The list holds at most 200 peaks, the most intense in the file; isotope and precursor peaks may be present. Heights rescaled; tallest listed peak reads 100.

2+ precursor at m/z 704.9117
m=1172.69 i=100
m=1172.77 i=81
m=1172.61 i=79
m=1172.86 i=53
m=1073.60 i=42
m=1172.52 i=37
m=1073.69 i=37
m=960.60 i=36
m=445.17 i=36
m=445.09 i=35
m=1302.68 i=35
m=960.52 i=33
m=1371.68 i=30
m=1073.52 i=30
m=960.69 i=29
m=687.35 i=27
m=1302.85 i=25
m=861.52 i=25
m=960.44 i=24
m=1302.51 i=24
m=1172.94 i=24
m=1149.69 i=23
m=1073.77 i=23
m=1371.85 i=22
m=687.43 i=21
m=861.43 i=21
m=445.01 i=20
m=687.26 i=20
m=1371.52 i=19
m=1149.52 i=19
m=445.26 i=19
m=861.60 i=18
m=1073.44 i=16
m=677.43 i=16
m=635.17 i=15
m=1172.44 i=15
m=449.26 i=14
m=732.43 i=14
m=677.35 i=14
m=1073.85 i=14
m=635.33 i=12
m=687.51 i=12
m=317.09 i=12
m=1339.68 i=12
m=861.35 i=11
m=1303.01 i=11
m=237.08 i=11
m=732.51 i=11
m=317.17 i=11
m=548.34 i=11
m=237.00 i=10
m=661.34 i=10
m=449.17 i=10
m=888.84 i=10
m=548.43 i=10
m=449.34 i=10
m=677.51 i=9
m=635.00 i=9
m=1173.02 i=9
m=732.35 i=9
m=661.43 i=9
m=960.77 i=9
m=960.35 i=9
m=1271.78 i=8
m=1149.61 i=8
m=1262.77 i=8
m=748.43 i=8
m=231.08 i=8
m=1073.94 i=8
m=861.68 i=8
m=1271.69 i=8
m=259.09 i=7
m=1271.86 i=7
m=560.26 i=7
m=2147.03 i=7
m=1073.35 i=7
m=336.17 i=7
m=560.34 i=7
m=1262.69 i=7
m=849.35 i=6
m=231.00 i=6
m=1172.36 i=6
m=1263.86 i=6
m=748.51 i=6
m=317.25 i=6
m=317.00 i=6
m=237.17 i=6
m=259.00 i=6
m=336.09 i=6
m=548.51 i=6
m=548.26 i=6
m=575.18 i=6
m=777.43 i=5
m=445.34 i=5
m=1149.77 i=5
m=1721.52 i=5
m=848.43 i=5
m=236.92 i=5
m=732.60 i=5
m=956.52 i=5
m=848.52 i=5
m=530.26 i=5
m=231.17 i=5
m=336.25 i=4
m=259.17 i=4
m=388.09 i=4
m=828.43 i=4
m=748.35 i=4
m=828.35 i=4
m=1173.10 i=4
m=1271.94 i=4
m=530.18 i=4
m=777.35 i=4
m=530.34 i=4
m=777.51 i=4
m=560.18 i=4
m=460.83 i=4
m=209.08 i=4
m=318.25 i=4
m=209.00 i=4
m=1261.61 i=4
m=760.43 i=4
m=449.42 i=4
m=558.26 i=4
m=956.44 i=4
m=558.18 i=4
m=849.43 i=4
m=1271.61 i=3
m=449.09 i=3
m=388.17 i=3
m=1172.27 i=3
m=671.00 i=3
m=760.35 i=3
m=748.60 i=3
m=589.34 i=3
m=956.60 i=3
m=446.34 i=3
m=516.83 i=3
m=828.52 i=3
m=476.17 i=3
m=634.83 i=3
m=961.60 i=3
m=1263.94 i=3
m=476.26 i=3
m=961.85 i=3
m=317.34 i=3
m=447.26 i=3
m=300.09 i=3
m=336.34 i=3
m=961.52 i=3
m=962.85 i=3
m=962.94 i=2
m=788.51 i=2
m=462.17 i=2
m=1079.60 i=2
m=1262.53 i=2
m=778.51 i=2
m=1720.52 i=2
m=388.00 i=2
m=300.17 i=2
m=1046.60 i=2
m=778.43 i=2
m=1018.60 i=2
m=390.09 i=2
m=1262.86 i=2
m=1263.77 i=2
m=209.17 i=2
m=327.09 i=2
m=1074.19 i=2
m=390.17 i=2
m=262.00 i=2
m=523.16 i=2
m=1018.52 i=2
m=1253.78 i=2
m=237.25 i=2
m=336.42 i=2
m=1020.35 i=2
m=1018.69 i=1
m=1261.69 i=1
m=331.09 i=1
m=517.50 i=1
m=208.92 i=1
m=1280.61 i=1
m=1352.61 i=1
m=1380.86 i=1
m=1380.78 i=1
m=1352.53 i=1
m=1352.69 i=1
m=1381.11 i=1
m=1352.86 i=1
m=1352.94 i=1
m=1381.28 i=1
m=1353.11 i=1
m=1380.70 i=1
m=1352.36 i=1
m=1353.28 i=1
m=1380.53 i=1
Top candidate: HVVIVEATTQAIK
ID confidence: high
Alternative assignments: none
PTMs: none; Backbone bonds with an ion: 10 of 12; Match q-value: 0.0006; Protein: Small ribosomal subunit protein bS6 (rpsF, Q6MUK4); Residues: 59-71; Neutral mass: 1407.809 Da; Termini: one end was not made by the enzyme
Peaks accounted for:
1172.69 y11
1073.60 y10
960.60 y9
861.52 y8
1149.69 b11
677.43 b6
449.26 b4
732.43 y7
237.08 b2
548.34 b5
661.34 y6
1271.78 y12
1262.77 b12
748.43 b7
560.26 y5
336.17 b3
530.26 b5-H2O
209.08 a2

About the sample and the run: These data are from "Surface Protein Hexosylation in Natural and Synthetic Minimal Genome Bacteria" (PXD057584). Organisms in this study: Mycoplasmoides genitalium G37 and Mycoplasma mycoides subsp. capri str. GM12. Sample conditions: strain: JCVI-Syn3A; material: membrane-enriched cell fraction; genotype: synthetic minimal genome; medium: SP4 medium with 3 mg/mL maltose; time: stationary phase; extract: trypsin/Lys-C digest, C18 cleanup. Protein cleavage by trypsin. Note that the instrument was LTQ Orbitrap Velos Pro. Fragment m/z values are accurate only to about 0.5.